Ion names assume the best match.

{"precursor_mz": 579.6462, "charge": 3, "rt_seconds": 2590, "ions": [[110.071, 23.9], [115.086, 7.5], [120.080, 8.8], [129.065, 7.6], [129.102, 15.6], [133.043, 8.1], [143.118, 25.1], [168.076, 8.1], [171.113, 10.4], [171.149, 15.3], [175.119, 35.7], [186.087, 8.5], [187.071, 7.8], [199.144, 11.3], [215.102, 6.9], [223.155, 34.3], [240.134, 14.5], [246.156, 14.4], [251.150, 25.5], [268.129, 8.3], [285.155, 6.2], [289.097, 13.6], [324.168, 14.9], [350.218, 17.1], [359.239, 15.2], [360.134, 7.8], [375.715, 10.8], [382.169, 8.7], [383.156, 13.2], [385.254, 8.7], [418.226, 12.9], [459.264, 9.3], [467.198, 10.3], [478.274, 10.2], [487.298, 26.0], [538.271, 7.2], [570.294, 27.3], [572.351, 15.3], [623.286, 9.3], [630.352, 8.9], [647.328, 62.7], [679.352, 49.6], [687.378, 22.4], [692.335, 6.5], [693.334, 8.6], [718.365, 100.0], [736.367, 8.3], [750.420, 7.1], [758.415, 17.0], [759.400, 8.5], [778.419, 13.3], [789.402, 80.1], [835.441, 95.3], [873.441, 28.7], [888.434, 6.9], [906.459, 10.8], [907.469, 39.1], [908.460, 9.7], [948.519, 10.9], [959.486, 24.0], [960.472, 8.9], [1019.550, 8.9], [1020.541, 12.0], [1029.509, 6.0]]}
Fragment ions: 718.365 = y(6) | 835.441 = b(10) | 789.402 = y(7) | 647.328 = y(5) | 679.352 = b(8) | 175.119 = y(1) | 487.298 = y(4) | 143.118 = int(GL-CO) | 110.071 = imm. H | 350.218 = b(3) | 359.239 = y(3) | 324.168 = y(5)^2+ | 246.156 = y(2) | 289.097 = int(C[+57.0215]Q) | 778.419 = b(9) | 418.226 = b(10)^2+ | 948.519 = b(11) | 171.113 = int(GL) | 478.274 = b(5) | 133.043 = imm. C(cam) | 360.134 = int(AC[+57.0215]Q) | 129.065 = int(GA) | 750.420 = a(9)
ID: LVHGASGGVGLAAC[+57.0215]QIAR
Probability: 99%
Elemental formula: C73H125N25O22S
Precursor error: +0.9 ppm
Backbone bonds with an ion: 12 of 17
Taxon: Homo sapiens
Precursor neutral mass: 1735.917 Da

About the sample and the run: Sampled organism(s): Homo sapiens. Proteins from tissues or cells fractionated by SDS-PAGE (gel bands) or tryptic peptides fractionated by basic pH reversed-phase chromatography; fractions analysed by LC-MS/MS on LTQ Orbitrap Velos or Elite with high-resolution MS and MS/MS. Fragmentation by HCD.